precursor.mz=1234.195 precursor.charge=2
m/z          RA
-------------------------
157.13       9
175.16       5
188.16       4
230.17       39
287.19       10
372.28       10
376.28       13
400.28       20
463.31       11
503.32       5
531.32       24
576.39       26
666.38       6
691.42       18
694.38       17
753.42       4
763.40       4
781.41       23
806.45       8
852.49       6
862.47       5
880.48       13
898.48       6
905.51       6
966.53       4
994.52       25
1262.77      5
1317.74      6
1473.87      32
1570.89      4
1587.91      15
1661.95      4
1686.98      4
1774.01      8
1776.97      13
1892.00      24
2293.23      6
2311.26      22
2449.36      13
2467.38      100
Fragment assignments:
2467.38  parent
230.17  tag ion
1473.87  y9
576.39  y3
994.52  b7
531.32  b3
1892.00  b13
781.41  b5
400.28  b2
691.42  y4
694.38  b4
1587.91  y10
1776.97  b12
880.48  b6
376.28  y1
463.31  y2
287.19  b1
372.28  a2
1774.01  y12
806.45  y5
666.38  a4
905.51  y6
898.48  int PNK(tmt)VDD
852.49  a6
503.32  a3
862.47  b6-H2O
1262.77  y7
753.42  a5
1686.98  y11
1661.95  b11
966.53  a7
1570.89  y10-NH3
763.40  b5-H2O
Sequences that fit:
- (tmt)-GLMYSVNPNK(tmt)VDDLSK(tmt) (high, 99%)
Mods: a TMT 6/10/11-plex tag on the N-terminus, a TMT 6/10/11-plex tag on K10 and a TMT 6/10/11-plex tag on K16; Chemical formula: C101[13C]12H186N23[15N]3O32S; Share of listed intensity explained: 89%; Bonds covered: 14 of 15; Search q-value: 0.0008; Order not shown by the fragments: P8-N9

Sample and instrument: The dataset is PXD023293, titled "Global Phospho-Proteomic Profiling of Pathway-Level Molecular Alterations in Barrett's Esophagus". This one is from Homo sapiens. Peptides were produced with trypsin as the protease. Recorded on Q Exactive HF-X. Fragment m/z values are singly charged equivalents where a charge could be assigned, and as recorded otherwise.